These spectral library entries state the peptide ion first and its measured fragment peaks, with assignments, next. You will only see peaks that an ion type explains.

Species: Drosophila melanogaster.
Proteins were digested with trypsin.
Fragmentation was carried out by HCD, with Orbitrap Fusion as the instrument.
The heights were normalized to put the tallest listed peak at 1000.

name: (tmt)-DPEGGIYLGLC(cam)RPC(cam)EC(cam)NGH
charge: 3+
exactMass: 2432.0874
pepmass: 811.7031
mz: [110.071, 136.076, 156.077, 213.098, 227.103, 230.170, 345.197, 571.293, 685.335, 770.426, 798.420, 961.485, 1074.564, 1111.006, 1131.589, 1139.522, 1359.533, 1472.622]
relInt: [978, 923, 1000, 250, 98, 620, 617, 132, 590, 170, 476, 189, 111, 104, 127, 96, 224, 91]
annotation: ["imm(H)", "imm(Y)", "y1", "y2", "int. PE", "cleaved tag", "b1", "b3", "b5", "a6", "b6", "b7", "b8", "b17^2", "b9", "b18^2", "y11", "y12"]
Assignment confidence: 0.99

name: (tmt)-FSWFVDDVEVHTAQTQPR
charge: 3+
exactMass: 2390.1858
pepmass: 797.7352
mz: [110.071, 120.081, 159.092, 175.119, 187.107, 215.102, 226.118, 230.170, 237.134, 239.114, 255.145, 272.171, 330.129, 349.244, 377.239, 460.737, 464.271, 469.743, 629.336, 650.349, 700.371, 801.421, 896.489, 938.477, 1011.511, 1037.547, 1126.539, 1166.590, 1225.604, 1354.653]
relInt: [1000, 389, 95, 107, 76, 102, 68, 231, 86, 108, 206, 132, 125, 99, 117, 180, 172, 108, 165, 395, 302, 515, 160, 347, 201, 110, 449, 92, 90, 97]
annotation: ["imm(H)", "imm(F)", "imm(W)", "y1", "int. VD-CO", "int. VD", "int. QP", "cleaved tag", "int. VH", "int. HT", "y2-NH3", "y2", "int. VDD", "a1", "b1", "y8-H2O^2", "b2", "y8^2", "y5", "b3", "y6", "y7", "b5", "y8", "b6", "y9", "b7", "y10", "b8", "b9"]
Assignment confidence: 0.99

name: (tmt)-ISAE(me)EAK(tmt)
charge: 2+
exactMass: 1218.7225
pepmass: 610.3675
mz: [230.170, 315.259, 343.255, 376.276, 430.287, 447.312, 501.325, 576.356, 644.381, 719.413, 773.425, 790.452, 844.463, 877.482]
relInt: [1000, 210, 165, 236, 234, 70, 85, 116, 145, 175, 197, 73, 86, 278]
annotation: ["cleaved tag", "a1", "b1", "y1", "b2", "y2", "b3", "y3", "b4", "y4", "b5", "y5", "b6", "y6"]
Assignment confidence: 0.90

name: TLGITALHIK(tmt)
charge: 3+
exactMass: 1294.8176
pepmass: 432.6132
mz: [110.071, 143.118, 145.097, 171.113, 173.092, 187.144, 197.128, 215.139, 223.155, 230.170, 251.150, 254.150, 272.160, 313.712, 322.187, 343.197, 376.275, 423.236, 456.297, 489.359, 541.350, 626.418, 739.501, 810.542, 911.587]
relInt: [242, 243, 20, 73, 54, 1000, 35, 99, 102, 67, 94, 128, 153, 220, 41, 62, 465, 20, 37, 473, 35, 320, 88, 31, 28]
annotation: ["imm(H)", "int. LG-CO", "int. TA-CO", "int. LG", "int. TA", "a2", "b2-H2O", "b2", "int. LH-CO", "cleaved tag", "int. LH", "b3-H2O", "b3", "y3^2", "int. ALH", "int. GITA", "y1", "int. TALH", "y6^2", "y2", "y8^2", "y3", "y4", "y5", "y6"]
Assignment confidence: 0.99

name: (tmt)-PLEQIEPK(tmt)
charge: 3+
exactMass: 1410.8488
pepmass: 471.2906
mz: [230.170, 237.168, 358.229, 376.276, 412.312, 440.307, 473.328, 541.355, 569.349, 584.361, 602.368, 669.414, 697.407, 810.492]
relInt: [413, 217, 449, 420, 99, 412, 1000, 136, 688, 111, 70, 148, 708, 62]
annotation: ["cleaved tag", "y2^2", "y4^2", "y1", "a2", "b2", "y2", "a3", "b3", "y3-H2O", "y3", "a4", "b4", "b5"]
Assignment confidence: 0.99